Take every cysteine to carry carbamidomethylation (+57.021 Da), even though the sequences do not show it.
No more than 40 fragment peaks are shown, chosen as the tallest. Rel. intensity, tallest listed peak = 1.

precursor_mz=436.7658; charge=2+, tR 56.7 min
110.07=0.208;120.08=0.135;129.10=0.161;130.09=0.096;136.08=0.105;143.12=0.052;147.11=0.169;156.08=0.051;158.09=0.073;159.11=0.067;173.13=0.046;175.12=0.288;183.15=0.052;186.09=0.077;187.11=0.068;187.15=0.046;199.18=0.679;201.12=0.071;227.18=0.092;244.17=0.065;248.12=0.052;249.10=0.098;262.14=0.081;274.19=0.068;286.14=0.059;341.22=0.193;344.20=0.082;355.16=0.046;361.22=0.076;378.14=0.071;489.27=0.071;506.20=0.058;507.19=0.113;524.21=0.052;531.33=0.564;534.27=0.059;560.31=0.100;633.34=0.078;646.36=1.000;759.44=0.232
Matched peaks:
y1-NH3: 158.09
int. SV-CO: 159.11
int. IS-CO: 173.13
y1: 175.12
int. SV: 187.11
a2: 199.18
int. IS: 201.12
b2: 227.18
y2: 274.19
int. IDG: 286.14
y3-NH3: 344.20
y3: 361.22
y5: 531.33
y6: 646.36
y7: 759.44
Top hit: IIDGISVR
Chance of being right: 0.99
Molecular formula: C38H69N11O12
Monoisotopic mass: 871.5127 Da
Source protein: MICOS complex subunit (CAALFM_C105490CA, Q5A2C6)
Residues: 67-74
Observed mass: 871.517 Da
Stretches of unproven order: G4-I5

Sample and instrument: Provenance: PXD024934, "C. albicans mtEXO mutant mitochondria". This one is from Candida albicans. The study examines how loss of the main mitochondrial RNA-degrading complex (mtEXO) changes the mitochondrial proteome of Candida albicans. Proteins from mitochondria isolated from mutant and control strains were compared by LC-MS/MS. Sample conditions: material: isolated mitochondria; extract: FASP trypsin digest. Enzyme: trypsin. MS2 spectra: HCD, acquired on LTQ Orbitrap Elite.